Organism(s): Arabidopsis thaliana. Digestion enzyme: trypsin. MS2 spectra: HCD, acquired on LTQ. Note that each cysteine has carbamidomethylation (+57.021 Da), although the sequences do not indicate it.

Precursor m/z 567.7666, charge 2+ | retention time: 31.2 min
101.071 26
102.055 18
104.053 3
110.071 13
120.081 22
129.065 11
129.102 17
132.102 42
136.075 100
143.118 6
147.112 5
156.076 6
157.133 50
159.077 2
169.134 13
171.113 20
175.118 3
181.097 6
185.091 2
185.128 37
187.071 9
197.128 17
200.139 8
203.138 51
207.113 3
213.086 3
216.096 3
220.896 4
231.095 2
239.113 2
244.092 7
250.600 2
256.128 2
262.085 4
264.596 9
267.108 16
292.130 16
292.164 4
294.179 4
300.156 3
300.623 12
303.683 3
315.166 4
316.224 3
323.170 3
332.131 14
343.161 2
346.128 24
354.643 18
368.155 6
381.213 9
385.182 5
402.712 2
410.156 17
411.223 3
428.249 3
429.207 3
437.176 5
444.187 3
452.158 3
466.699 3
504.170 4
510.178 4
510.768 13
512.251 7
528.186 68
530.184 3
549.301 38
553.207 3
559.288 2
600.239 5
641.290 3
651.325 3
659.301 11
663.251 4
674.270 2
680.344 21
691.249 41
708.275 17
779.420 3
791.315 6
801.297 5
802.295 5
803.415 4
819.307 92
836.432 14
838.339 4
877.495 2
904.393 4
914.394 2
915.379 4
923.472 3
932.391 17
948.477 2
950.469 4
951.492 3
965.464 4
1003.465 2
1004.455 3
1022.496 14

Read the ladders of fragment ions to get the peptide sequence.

At charge 2+, a precursor m/z of 567.7666 gives a neutral mass of 1133.519 Da.

y ladder from the C-terminus, baseline water + proton = 19.018:
y1 132.102: +113.084 = L/I
y2 203.138: +71.036 = A
y3 316.224: +113.086 = L/I
Intact peptide (MH+) less the final y ion: 818.30 = a gap of unknown composition

b fragments, read from the N-terminus, starting with one proton (1.007):
b2 267.108: +266.101 = a gap that could be E + H
b3 368.155: +101.047 = T
b4 528.186: +160.031 = C(+57.02)
b5 691.249: +163.063 = Y
b6 819.307: +128.058 = Q
b7 932.391: +113.084 = L/I
Beyond the last b ion, up to the whole peptide (MH+, less water): 184.12 = a gap that could be A + L/I

So far the sequence reads (266.101 Da)TCYQLAL, with masses in place of the unread parts. Each L may be isoleucine.

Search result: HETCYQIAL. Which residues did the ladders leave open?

HE weighs 266.102, for the gap of 266.101.
Peptide mass: 1133.518 Da (calculated).

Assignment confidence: 0.99
Annotated peaks:
101.071  imm. Q
102.055  imm. E
110.071  imm. H
132.102  y1
136.075  imm. Y
185.128  y2-H2O
203.138  y2
213.086  int. ET-H2O
231.095  int. ET
239.113  a2
262.085  int. TC
264.596  b4²⁺
267.108  b2
292.130  int. YQ
316.224  y3
346.128  b5²⁺
368.155  b3
410.156  b6²⁺
452.158  int. CYQ
466.699  b7²⁺
510.178  b4-H2O
528.186  b4
553.207  int. TCYQ
663.251  a5
691.249  b5
791.315  a6
801.297  b6-H2O
819.307  b6
904.393  a7
932.391  b7